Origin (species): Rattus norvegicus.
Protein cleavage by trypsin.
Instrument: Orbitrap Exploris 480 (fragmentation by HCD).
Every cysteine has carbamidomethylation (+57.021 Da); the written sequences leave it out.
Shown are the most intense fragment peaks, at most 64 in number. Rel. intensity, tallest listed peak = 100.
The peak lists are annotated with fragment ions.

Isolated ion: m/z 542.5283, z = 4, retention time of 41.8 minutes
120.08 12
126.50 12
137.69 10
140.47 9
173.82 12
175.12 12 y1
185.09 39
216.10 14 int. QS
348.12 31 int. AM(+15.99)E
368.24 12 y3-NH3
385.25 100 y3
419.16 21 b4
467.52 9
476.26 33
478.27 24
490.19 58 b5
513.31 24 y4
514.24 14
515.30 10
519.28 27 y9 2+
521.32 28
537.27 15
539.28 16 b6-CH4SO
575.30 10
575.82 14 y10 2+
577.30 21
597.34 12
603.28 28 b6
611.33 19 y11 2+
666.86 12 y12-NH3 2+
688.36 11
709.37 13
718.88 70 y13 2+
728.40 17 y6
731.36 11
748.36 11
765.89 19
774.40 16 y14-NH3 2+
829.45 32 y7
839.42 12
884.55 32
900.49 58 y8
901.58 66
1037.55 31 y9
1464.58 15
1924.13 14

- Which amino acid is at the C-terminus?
  Arginine, R.

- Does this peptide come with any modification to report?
  Yes, the peptide carries oxidation on M3.

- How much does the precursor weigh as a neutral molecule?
  Taking the proton mass 1.00728 off the m/z and then multiplying by 4 gives 2166.084 Da.

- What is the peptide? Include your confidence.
  * AAM(+15.99)EALQSQALHATSQQPLR, probability 99%

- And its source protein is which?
  Septin-8 (Septin8, B0BNF1), residues 403 to 422.

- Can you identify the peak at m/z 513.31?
  m/z 513.31 is identified as y4, representing the last 4 residues (QPLR), charge 1+.